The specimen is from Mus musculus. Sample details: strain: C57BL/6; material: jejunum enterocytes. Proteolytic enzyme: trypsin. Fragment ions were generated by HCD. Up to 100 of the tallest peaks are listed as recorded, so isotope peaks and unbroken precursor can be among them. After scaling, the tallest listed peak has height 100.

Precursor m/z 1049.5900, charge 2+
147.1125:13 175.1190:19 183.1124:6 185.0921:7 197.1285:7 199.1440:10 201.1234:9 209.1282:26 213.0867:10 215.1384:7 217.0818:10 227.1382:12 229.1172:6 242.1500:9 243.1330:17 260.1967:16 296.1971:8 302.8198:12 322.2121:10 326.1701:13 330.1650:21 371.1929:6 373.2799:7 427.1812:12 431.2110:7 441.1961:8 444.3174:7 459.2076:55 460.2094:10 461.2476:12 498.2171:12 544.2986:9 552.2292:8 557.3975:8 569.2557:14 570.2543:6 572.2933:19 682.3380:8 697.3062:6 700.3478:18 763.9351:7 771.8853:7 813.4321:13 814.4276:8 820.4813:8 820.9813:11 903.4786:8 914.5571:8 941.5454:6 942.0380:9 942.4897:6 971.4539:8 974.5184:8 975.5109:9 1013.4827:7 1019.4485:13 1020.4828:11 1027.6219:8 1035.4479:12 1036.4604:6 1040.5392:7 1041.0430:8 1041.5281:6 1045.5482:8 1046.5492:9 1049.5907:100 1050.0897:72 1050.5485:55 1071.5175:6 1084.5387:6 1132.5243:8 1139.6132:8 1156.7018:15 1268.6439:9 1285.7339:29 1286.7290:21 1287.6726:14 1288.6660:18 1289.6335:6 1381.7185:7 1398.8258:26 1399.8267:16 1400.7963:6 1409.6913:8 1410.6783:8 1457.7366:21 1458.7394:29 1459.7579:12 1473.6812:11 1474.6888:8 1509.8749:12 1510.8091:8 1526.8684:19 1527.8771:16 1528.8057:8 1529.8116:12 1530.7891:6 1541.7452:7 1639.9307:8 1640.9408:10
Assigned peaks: 459.2076: b4 | 1285.7339: y11 | 1398.8258: y12 | 330.1650: b3 | 1286.7290: y11 13C | 1526.8684: y13 | 572.2933: b5 | 700.3478: b6 | 260.1967: y2 | 1527.8771: y13 13C | 1399.8267: y12 13C | 1156.7018: y10 | 147.1125: y1 | 813.4321: b7 | 820.9813: y14^2 13C | 217.0818: b2 | 460.2094: b4 13C | 544.2986: a5 | 557.3975: y5 | 914.5571: y8 | 820.4813: y14^2 | 682.3380: b6-H2O | 441.1961: b4-H2O | 431.2110: a4 | 1541.7452: b13 | 444.3174: y4 | 763.9351: y13^2 | 373.2799: y3 | 941.5454: y16^2 | 1071.5175: b9 | 371.1929: internal EIQ
Assignment: TDLEIQIEELNKDLALLK (prob. 0.99)
Mods: none | Intensity explained: 33% | Cleavages seen: 14 of 17 | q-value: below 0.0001 | Protein: Keratin, type I cytoskeletal 20 (Krt20, Q9D312) | Organism: Mus musculus | Order not fixed by the main ion series: T1-D2, N11-D13